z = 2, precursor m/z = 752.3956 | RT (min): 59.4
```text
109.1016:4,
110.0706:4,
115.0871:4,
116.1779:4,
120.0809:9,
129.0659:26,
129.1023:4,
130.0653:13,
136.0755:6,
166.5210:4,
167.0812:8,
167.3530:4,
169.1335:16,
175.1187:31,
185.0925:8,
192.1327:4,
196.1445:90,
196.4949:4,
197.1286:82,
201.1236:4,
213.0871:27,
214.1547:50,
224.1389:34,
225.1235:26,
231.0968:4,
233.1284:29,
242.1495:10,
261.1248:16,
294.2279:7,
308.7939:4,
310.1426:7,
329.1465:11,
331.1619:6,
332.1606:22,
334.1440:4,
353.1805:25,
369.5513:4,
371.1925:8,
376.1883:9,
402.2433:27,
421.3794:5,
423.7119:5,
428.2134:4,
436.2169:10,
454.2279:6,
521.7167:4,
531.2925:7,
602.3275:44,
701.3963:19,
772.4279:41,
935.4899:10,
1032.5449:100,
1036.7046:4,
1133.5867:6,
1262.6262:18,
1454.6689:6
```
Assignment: QIETPYAVAEQVR
Chance of being right: 0.99
Next best: none in contention
Elemental formula: C66H106N18O22 | Calculated mass: 1502.7729 Da | Precursor error: +2.5 ppm | Share of listed intensity explained: 61% | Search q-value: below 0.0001 | Source protein: Bacterial regulatory s, lacI family protein (BG04_2950, A0A0B6AP66) | Location: 313-325 | Species: Priestia megaterium | Precursor neutral mass: 1502.777 Da
Peaks accounted for: 175.1187 (y1), 402.2433 (y3), 531.2925 (y4), 602.3275 (y5), 701.3963 (y6), 772.4279 (y7), 935.4899 (y8), 1032.5449 (y9), 1133.5867 (y10), 1262.6262 (y11), 242.1495 (b2), 371.1925 (b3), 224.1389 (b2-H2O), 225.1235 (b2-NH3), 353.1805 (b3-H2O), 454.2279 (b4-H2O), 214.1547 (a2), 213.0871 (int ET-H2O), 231.0968 (int ET), 233.1284 (int PY-CO), 261.1248 (int PY), 329.1465 (int AEQ), 332.1606 (int PYA), 428.2134 (int VAEQ), 136.0755 (imm. Y)

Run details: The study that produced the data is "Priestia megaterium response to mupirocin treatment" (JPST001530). The specimen is from Priestia megaterium NBRC 15308 = ATCC 14581. Experimental condition: strain: NBRC 15308 (ATCC 14581). Enzyme: trypsin. Note that the instrument was Q Exactive.